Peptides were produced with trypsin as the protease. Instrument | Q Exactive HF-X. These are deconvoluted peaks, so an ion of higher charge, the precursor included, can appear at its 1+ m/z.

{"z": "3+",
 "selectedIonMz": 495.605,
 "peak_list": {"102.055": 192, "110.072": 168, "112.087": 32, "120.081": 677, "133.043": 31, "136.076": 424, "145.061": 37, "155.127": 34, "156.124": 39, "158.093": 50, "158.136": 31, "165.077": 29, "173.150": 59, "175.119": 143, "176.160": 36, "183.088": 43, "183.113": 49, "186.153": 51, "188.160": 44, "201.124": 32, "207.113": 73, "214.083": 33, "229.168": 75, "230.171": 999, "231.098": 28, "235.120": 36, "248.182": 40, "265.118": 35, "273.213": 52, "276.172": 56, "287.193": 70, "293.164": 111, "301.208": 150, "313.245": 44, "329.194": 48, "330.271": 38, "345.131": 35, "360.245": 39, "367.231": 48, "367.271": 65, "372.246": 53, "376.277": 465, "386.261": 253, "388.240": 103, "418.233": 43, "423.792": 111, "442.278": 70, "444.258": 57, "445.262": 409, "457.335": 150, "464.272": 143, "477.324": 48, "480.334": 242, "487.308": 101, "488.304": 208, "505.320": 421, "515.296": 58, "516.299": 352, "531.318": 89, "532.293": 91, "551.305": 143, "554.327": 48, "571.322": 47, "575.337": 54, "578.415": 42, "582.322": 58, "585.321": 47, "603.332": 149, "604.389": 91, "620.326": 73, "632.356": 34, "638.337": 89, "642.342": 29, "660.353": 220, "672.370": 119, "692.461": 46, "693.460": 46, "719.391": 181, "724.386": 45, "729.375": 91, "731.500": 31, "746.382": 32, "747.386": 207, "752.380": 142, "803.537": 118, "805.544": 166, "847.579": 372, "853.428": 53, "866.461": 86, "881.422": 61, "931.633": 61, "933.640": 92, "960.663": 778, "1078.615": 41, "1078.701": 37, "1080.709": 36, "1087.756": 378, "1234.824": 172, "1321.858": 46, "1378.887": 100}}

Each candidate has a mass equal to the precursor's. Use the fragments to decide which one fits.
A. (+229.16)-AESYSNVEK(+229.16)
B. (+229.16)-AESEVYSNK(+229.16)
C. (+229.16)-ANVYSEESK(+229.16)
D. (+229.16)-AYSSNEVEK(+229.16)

(+229.16)-AYSSNEVEK(+229.16), candidate D. Counting the matched b and y ions gives 5 for A, 2 for B, 2 for C and 9 for D.

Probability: 99%
Fragment ions:
ion	m/z
y1	376.277
y2	505.320
y3	604.389
b1	301.208
b2	464.272
b3	551.305
b4	638.337
b5	752.380
b6	881.422
y2-18	487.308
b4-18	620.326
a1	273.213
a5	724.386
a6	853.428
immonium E	102.055
immonium Y	136.076
cleaved tag	230.171